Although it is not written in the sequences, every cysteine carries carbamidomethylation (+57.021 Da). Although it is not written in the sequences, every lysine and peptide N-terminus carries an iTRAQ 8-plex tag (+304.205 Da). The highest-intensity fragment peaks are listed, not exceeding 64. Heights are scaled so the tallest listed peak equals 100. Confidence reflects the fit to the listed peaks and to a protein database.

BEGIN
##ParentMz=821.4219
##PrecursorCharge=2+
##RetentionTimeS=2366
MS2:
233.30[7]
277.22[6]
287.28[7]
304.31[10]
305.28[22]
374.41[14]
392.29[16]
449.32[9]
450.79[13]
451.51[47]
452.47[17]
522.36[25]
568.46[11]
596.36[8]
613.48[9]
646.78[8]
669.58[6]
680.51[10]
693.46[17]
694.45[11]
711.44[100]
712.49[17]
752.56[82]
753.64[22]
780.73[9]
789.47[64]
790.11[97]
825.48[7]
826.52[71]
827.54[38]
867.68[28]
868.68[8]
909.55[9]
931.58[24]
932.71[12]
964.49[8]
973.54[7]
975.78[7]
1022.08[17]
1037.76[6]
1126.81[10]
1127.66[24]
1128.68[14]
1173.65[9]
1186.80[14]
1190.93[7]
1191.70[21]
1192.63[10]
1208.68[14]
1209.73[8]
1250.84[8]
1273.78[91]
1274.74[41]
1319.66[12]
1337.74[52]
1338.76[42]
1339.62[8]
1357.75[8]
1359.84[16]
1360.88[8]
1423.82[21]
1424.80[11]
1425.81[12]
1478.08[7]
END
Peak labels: 451.51 = y(1) | 522.36 = y(2) | 669.58 = y(3) | 931.58 = y(5) | 1250.84 = y(8) | 392.29 = b(1) | 449.32 = b(2) | 596.36 = b(3) | 711.44 = b(4) | 826.52 = b(5) | 973.54 = b(6) | 1191.70 = b(8) | 693.46 = b(4)-18 | 1173.65 = b(8)-18 | 568.46 = a(3) | 452.47 = y(1) iso1 | 712.49 = b(4) iso1 | 827.54 = b(5) iso1 | 932.71 = y(5) iso1 | 1192.63 = b(8) iso1
First choice: SGFDDM[+15.9949]FAK - 0.99
Molecular formula: C59[13C]14H112N16[15N]2O22S
Precursor error: -2.3 ppm
Backbone bonds with an ion: 8 of 8
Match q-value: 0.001

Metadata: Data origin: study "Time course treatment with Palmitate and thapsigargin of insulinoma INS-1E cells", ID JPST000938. Organism of origin: Rattus rattus. Recorded for this sample: material: INS-1E insulinoma cells; strain: INS-1E. Protease used: trypsin. Data were collected with CID fragmentation on LTQ Orbitrap Velos. Fragment tolerance: 0.5 m/z.